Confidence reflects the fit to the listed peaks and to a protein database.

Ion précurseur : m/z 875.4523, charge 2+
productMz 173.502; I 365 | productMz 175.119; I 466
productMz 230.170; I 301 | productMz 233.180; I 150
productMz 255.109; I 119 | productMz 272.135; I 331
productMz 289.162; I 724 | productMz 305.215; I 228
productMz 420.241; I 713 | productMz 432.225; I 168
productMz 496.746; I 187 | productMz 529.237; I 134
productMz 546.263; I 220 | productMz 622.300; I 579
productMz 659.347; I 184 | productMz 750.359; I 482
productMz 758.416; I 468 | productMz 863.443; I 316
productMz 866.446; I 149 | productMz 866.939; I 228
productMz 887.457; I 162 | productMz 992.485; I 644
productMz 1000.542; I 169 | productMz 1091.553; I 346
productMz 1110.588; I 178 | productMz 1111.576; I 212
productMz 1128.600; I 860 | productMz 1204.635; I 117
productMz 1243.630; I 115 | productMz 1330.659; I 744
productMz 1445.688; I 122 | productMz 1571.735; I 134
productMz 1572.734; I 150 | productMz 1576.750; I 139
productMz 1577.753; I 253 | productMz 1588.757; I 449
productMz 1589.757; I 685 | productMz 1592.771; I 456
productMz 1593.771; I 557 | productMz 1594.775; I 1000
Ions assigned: y9 1128.60 | y11 1330.66 | y2 289.16 | b1 420.24 | b6 992.49 | b3 622.30 | b4 750.36 | y6 758.42 | y1 175.12 | b7 1091.55 | y2-NH3 272.14 | b5 863.44 | prec-NH3²⁺ 866.94 | intact tag 305.22 | y4 546.26 | y9-NH3 1111.58 | y5 659.35 | y9-H2O 1110.59 | y8 1000.54 | y7 887.46 | prec-H2O²⁺ 866.45 | y4-NH3 529.24 | b8 1204.64 | y10 1243.63
Top hit: [TMTpro]-DSDQLEVIQENR
Confidence in the match: 99%
Share of listed intensity explained: 63%; Backbone bonds with an ion: 10 of 11; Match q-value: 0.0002; Order not fixed by the main ion series: Q9-E10

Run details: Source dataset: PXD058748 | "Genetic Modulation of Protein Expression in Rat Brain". Sampled organism(s): Rattus norvegicus. Proteolysis was carried out with trypsin. Acquisition details: instrument Orbitrap Fusion, fragmentation HCD.